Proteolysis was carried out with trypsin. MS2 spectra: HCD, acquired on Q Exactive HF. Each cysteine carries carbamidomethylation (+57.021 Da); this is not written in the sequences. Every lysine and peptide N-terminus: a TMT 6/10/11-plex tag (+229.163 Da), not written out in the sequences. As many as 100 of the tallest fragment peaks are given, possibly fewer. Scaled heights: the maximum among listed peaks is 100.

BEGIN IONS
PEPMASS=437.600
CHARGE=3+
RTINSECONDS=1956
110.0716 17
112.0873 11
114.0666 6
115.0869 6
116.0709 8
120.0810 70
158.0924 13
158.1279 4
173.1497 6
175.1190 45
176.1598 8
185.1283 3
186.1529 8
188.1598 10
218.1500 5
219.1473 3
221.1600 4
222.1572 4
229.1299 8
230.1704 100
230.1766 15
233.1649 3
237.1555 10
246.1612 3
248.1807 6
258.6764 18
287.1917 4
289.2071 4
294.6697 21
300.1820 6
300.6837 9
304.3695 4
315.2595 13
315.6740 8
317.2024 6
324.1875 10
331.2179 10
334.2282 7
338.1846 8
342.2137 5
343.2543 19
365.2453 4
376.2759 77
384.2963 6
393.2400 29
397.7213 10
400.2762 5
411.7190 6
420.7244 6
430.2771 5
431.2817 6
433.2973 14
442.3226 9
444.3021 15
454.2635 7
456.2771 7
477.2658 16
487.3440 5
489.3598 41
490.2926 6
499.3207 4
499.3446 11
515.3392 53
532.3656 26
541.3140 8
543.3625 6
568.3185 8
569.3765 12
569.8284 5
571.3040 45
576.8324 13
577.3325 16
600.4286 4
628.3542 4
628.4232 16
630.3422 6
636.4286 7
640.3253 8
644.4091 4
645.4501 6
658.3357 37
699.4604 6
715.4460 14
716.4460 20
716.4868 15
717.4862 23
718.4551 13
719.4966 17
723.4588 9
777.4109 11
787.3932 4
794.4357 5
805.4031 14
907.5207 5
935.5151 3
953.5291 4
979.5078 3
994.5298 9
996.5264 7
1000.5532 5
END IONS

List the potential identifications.
SRDSFLK - 99%

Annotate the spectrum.
y1 376.2759
y2 489.3598
y3 636.4286
y4 723.4588
b1 317.2024
b2^2+ 237.1555
b3^2+ 294.6697
b4^2+ 338.1846
b5^2+ 411.7190
b6 935.5151
b2-NH3 456.2771
b3-NH3 571.3040
b4-NH3 658.3357
b5-NH3 805.4031
a1 289.2071
a6 907.5207
R-NH3 immonium 112.0873
F immonium 120.0810
intact tag 230.1704